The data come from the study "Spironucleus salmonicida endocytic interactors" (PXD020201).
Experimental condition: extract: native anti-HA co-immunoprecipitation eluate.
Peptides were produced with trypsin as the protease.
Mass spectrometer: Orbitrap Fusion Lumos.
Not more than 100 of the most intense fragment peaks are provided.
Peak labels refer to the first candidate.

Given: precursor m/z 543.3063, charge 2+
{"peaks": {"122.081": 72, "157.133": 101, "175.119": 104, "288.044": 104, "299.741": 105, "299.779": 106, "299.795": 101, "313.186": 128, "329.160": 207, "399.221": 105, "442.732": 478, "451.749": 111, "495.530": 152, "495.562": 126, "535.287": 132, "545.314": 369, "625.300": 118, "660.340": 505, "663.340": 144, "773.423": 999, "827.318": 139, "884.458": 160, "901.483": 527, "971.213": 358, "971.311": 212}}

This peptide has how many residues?
9 residues in total.

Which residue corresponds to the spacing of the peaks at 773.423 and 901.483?
Gap of 128.060 observed, consistent with residue mass 128.059 for glutamine (Q).

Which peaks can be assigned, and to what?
[(157.133, "a2"), (175.119, "y1"), (313.186, "b3"), (442.732, "y7-NH3^2+"), (545.314, "y4"), (660.340, "y5"), (773.423, "y6"), (884.458, "y7-NH3"), (901.483, "y7")]

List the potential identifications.
ALQLDQNKR, very high, 99%

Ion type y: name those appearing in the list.
y1, y4, y5, y6 and y7.

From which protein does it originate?
ATP-dependent RNA helicase (SS50377_14105, V6LQX9), residues 270 to 278.

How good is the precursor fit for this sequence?
Computed m/z 543.3067, giving -0.8 ppm error.